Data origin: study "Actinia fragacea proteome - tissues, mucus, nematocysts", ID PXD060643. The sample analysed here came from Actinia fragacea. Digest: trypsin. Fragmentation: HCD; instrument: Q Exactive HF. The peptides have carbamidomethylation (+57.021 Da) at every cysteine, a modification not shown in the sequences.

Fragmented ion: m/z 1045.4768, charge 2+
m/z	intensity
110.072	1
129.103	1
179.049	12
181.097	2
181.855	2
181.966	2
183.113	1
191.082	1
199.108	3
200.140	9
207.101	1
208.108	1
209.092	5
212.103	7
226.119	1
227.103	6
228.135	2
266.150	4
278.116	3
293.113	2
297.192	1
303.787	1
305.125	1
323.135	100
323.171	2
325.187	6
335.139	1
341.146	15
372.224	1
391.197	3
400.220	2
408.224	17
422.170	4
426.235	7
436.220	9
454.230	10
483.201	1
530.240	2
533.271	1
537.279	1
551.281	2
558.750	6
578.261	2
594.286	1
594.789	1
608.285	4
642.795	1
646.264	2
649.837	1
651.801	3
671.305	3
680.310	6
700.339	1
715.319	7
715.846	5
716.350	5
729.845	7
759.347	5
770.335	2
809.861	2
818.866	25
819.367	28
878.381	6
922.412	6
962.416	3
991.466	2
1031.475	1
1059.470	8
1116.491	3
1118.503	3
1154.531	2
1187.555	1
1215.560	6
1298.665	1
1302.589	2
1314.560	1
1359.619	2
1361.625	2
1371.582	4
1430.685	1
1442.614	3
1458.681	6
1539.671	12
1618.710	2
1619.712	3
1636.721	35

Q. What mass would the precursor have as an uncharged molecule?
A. Neutral mass: 2088.939 Da; formula: (m/z − 1.00728) × 2.

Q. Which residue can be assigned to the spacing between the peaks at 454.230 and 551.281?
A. Between the peaks lies a gap of 97.051, matching proline (P), for which the residue mass is 97.053.

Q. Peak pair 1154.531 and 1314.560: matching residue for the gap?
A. A difference of 160.029 is observed; it matches cysteine (C) with carbamidomethylation, residue mass 160.031.

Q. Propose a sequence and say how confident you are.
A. EPNLPPAGCYIYHGVSGVC
Posterior probability: 0.99

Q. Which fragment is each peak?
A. 323.135 (b3-H2O) | 1636.721 (y15) | 819.367 (y15^2+ iso1) | 818.866 (y15^2+) | 341.146 (b3) | 179.049 (y1) | 1539.671 (y14) | 454.230 (b4) | 200.140 (internal NL-CO) | 436.220 (b4-H2O) | 212.103 (internal PN) | 426.235 (a4) | 715.319 (y7) | 878.381 (y8) | 227.103 (b2) | 325.187 (internal PNL) | 209.092 (b2-H2O) | 266.150 (internal PPA) | 422.170 (y4) | 1371.582 (y12) | 1442.614 (y13) | 278.116 (y2) | 1619.712 (y15-H2O iso1) | 199.108 (a2) | 228.135 (internal NL) | 323.171 (internal PPAG) | 646.264 (internal PPAGCY) | 991.466 (y9) | 551.281 (b5) | 1154.531 (y10) | 770.335 (y14^2+) | 809.861 (y15-H2O^2+) | 1618.710 (y15-H2O) | 578.261 (y6) | 226.119 (internal PAG) | 533.271 (b5-H2O) | 110.072 (imm(H)) | 335.139 (y3) | 483.201 (internal PPAGC) | 1314.560 (y11)

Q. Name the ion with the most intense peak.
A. m/z: 323.135 | Ion: b3-H2O | Description: the first 3 residues (EPN), charge 1+ after loss of water

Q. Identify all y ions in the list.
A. y1, y2, y3, y4, y6, y7, y8, y9, y10, y11, y12, y13, y14 and y15.